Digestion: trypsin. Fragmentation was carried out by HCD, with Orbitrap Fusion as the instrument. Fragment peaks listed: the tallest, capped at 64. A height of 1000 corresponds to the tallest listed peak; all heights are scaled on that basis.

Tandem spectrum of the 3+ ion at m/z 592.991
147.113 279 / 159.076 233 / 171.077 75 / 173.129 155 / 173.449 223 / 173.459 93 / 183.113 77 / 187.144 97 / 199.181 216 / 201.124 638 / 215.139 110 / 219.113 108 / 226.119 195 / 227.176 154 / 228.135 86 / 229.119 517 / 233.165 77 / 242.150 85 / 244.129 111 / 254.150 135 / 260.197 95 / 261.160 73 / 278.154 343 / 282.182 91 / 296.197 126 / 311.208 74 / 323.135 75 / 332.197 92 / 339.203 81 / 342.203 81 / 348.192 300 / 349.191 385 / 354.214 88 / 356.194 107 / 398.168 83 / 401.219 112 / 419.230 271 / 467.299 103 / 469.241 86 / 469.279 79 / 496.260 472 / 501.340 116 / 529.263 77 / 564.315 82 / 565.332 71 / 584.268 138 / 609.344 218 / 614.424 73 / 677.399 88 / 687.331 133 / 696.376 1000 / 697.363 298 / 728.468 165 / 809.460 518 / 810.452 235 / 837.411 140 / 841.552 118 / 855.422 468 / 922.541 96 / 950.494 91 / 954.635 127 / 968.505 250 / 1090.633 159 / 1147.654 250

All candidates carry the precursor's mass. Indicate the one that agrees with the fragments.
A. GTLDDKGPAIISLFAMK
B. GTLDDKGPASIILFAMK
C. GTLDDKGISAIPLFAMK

A (GTLDDKGPAIISLFAMK). b and y ions matched: 14 for A, 11 for B and 9 for C.

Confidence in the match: 99%
What each peak is: 147.113 [y1] | 159.076 [b2] | 173.129 [IS-CO internal] | 183.113 [IS-H2O internal] | 187.144 [TL-CO internal] | 199.181 [II-CO internal] | 201.124 [IS internal] | 215.139 [TL internal] | 219.113 [FA internal] | 226.119 [GPA internal] | 227.176 [II internal] | 229.119 [LD internal] | 233.165 [LF-CO internal] | 244.129 [DK internal] | 254.150 [b3-H2O] | 261.160 [LF internal] | 278.154 [y2] | 282.182 [PAI internal] | 332.197 [LFA internal] | 339.203 [GPAI internal] | 348.192 [SLF internal] | 349.191 [y3] | 354.214 [KGPA internal] | 419.230 [SLFA internal] | 496.260 [y4] | 565.332 [y11-H2O++] | 609.344 [y5] | 687.331 [b7] | 696.376 [y6] | 809.460 [y7] | 837.411 [b9-H2O] | 855.422 [b9] | 922.541 [y8] | 950.494 [b10-H2O] | 968.505 [b10] | 1090.633 [y10] | 1147.654 [y11]